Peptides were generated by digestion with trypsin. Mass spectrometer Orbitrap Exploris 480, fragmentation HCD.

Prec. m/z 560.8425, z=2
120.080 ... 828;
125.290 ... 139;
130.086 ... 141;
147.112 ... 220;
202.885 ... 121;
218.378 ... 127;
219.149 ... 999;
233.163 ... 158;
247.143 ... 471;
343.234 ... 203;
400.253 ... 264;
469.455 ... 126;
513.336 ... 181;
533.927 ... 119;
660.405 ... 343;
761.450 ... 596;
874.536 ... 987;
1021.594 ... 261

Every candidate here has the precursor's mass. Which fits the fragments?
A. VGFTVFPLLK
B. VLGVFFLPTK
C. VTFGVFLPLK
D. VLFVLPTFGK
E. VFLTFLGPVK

Which one? E, VFLTFLGPVK. Count the b and y ions that match: 2 for A, 2 for B, 2 for C, 3 for D and 9 for E.

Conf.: almost certain
Peaks accounted for: {"imm F": 120.080, "y1-NH3": 130.086, "y1": 147.112, "a2": 219.149, "b2": 247.143, "y3": 343.234, "y4": 400.253, "y5": 513.336, "y6": 660.405, "y7": 761.450, "y8": 874.536, "y9": 1021.594}